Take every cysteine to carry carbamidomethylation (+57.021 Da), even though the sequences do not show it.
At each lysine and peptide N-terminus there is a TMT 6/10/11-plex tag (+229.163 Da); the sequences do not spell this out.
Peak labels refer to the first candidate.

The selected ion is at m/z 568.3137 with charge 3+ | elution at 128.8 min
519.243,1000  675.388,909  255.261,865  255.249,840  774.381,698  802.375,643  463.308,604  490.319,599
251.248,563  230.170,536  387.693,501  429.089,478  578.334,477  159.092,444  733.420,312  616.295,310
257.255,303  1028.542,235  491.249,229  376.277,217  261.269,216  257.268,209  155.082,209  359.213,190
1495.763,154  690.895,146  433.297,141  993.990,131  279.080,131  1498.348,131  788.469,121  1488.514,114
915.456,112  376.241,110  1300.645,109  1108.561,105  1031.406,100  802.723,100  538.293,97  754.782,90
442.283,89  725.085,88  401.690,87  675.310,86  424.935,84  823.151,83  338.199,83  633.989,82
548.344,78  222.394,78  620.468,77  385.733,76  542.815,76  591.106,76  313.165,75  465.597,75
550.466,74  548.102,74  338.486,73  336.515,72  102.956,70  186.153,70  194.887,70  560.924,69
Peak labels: 159.092 is imm(W); 230.170 is intact tag; 338.199 is y4^2+; 359.213 is b1; 376.277 is y1; 385.733 is y5-H2O^2+; 463.308 is y2; 491.249 is a2; 519.243 is b2; 578.334 is y3; 616.295 is b3; 675.388 is y4; 774.381 is a4; 788.469 is y5; 802.375 is b4; 915.456 is b5; 1028.542 is b6
Peptide candidates:
- ECPWILPDSK - almost certain
Formula: C72[13C]8H125N15[15N]2O21S
Error: +1.6 ppm
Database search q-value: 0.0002

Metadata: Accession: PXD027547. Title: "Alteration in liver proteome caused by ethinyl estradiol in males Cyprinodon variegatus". Species: Cyprinodon variegatus. The digesting enzyme was trypsin. What were the spectra measured on? LTQ Orbitrap Elite.